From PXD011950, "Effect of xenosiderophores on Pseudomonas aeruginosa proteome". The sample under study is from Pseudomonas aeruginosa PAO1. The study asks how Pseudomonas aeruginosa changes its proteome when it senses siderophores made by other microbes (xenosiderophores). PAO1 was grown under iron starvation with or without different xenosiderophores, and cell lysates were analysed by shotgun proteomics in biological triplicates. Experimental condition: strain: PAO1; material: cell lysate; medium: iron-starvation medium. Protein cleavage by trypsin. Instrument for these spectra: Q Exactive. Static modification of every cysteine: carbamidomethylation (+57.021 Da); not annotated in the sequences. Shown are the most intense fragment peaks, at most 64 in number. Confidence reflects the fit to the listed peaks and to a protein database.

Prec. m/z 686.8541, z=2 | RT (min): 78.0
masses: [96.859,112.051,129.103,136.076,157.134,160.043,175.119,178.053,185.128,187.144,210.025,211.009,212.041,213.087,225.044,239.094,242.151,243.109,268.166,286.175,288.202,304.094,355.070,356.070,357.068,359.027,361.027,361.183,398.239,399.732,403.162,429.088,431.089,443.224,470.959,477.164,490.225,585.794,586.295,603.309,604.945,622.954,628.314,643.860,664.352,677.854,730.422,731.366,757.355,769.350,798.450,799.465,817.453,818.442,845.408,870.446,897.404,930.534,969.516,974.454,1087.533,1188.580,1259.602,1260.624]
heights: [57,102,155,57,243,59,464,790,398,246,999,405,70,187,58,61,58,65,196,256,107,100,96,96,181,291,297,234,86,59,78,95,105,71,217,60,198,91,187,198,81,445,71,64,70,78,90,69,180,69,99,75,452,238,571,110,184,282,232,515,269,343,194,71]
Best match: IATLENQLEGER
Estimated probability: 0.99
Runners-up: none close
Formula: C57H97N17O22
Calculated mass: 1371.6994 Da
Precursor error: -4.2 ppm
Bonds covered: 9 of 11
Neutral mass: 1371.694 Da
Peak labels:
845.408	y7
974.454	y8
175.119	y1
185.128	b2
1188.580	y10
1087.533	y9
286.175	b3
157.134	a2
361.183	y3
603.309	y5
490.225	y4
268.166	b3-H2O
585.794	y10-H2O(2+)
677.854	parent-H2O(2+)
731.366	y6